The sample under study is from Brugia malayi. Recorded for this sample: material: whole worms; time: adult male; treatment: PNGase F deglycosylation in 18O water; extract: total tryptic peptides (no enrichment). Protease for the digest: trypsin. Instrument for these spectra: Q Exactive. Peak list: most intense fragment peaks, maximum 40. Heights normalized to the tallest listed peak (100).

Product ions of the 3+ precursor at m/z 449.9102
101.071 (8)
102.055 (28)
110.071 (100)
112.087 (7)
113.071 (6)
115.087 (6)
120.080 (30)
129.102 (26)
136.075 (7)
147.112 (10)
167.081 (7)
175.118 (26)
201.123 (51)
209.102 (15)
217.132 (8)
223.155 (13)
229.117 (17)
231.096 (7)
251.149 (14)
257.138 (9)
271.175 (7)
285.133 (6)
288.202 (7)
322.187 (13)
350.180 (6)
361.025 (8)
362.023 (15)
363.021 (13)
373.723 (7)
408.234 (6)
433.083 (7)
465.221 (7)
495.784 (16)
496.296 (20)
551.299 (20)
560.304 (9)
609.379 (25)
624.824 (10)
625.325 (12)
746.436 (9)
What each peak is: 110.071 Imm-H, 201.123 a2, 120.080 Imm-F, 102.055 Imm-E, 175.118 y1, 609.379 y5, 496.296 y4, 551.299 y9-H2O²⁺, 229.117 b2, 495.784 y8²⁺, 209.102 internal-AH, 251.149 internal-HL, 322.187 internal-HLA, 223.155 internal-HL-CO, 625.325 y10²⁺ iso1, 624.824 y10²⁺, 257.138 internal-FH-CO, 746.436 y6, 560.304 y9²⁺, 271.175 y2-NH3, 288.202 y2, 373.723 y6²⁺, 112.087 Imm-R-NH3, 408.234 y3-NH3, 285.133 internal-FH
Shortlist: {"VEEPFHLAHLR": "high"}
PTMs: none
Formula: C62H94N18O16
Precursor mass error: -0.6 ppm
Share of listed intensity explained: 77%
Protein: Uncharacterized protein (Bm17771, A0A5S6PEE6)